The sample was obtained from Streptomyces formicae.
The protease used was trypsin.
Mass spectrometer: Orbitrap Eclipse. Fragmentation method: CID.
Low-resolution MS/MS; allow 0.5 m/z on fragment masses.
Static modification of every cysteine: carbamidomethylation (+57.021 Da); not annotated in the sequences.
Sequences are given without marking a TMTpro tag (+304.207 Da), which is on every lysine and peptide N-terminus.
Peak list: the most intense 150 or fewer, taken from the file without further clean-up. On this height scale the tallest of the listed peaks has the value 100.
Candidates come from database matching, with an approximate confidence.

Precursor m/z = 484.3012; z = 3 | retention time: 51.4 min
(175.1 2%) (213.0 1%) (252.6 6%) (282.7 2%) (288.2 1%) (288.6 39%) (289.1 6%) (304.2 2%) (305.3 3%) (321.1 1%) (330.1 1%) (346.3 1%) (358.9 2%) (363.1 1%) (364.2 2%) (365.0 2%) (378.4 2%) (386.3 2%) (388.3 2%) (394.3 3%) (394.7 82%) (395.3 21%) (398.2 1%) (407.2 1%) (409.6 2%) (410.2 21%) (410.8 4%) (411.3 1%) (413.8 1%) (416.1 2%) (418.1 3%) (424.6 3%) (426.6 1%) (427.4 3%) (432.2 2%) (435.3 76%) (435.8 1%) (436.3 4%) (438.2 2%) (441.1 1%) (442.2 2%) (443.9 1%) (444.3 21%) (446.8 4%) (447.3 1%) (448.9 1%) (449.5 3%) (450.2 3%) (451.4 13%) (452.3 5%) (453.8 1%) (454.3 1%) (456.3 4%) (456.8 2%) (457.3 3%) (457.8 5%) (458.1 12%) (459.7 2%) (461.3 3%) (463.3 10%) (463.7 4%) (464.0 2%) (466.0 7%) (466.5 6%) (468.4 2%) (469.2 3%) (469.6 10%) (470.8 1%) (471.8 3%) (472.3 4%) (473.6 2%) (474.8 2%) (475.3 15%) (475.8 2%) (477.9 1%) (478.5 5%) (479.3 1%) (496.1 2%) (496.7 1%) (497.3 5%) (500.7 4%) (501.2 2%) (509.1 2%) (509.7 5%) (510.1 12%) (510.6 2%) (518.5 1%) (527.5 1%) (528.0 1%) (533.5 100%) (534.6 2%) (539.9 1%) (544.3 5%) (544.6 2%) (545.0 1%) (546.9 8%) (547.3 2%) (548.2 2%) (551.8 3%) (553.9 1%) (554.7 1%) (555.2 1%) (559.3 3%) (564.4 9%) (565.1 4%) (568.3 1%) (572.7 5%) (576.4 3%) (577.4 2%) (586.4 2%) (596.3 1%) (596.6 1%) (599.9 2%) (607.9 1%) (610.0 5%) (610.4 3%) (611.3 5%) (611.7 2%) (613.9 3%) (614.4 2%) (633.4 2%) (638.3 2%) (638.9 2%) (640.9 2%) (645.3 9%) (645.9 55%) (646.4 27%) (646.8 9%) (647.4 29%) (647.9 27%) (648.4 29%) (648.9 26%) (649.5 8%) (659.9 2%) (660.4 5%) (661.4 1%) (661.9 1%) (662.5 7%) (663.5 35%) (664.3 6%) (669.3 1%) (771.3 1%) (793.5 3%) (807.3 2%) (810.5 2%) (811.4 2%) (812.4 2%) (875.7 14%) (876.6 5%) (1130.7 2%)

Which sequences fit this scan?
{"RDPDVLK": "90%"}

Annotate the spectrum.
288.6	b2^2+
394.7	b4^2+
435.3	b5-H2O^2+
444.3	b5^2+
451.4	y1
452.3	y1 13C
461.3	b1
564.4	y2
576.4	b2
645.3	a3 or y3-H2O
646.4	y3-NH3
663.5	y3
664.3	y3 13C
875.7	y5
876.6	y5 13C

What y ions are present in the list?
y1, y2, y3 and y5.

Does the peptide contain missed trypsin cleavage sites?
1, located after R1.

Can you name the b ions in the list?
b1, b2, b4 and b5.

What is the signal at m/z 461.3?
The ion b1 accounts for m/z 461.3: the first residue (R), charge 1+.